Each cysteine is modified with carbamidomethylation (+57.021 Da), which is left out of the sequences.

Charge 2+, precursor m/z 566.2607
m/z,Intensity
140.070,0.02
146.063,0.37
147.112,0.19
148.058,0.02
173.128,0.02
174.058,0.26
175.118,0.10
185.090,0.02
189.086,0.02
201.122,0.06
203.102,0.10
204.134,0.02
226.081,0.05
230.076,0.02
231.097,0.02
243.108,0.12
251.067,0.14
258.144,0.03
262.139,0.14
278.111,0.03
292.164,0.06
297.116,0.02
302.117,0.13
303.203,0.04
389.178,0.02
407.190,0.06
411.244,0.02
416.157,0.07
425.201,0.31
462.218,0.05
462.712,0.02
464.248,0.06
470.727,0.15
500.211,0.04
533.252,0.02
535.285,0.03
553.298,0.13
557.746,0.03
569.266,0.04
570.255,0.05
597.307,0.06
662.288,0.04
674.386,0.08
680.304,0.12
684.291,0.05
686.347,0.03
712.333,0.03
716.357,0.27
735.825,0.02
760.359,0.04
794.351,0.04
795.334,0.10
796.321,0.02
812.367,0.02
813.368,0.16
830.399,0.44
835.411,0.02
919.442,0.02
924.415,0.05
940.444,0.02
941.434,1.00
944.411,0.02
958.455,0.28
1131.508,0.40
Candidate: [Acetyl]-MQNYKYDK (99%)
Chemical formula: C50H74N12O16S; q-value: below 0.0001; From protein: Phospholipid phosphatase 3 (PLPP3, O14495); Position in protein: 1-8; Species: Homo sapiens; Precursor neutral mass: 1130.507 Da
Peak labels: {"y(7)-NH3": 941.434, "y(6)": 830.399, "p": 1131.508, "a(1)": 146.063, "y(3)": 425.201, "y(7)": 958.455, "y(5)": 716.357, "b(1)": 174.058, "y(1)": 147.112, "y(6)-NH3": 813.368, "y(7)-H2O++": 470.727, "y(2)": 262.139, "y(4)": 553.298, "b(2)": 302.117, "int. QN": 243.108, "b(3)": 416.157, "int. YK": 292.164, "y(3)-H2O": 407.190, "int. YKYD": 570.255, "int. NYKY": 569.266, "y(4)-H2O": 535.285, "int. NY": 278.111, "p-NH3++": 557.746, "y(7)-H2O": 940.444}

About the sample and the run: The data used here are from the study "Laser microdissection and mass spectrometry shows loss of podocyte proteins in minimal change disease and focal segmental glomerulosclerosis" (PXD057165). Sample source (organism): Homo sapiens. Experimental condition: material: kidney glomeruli (laser-microdissected, FFPE biopsy); clinical group: membranous nephropathy. Proteins were subjected to digestion with trypsin. Note that the instrument was Q Exactive.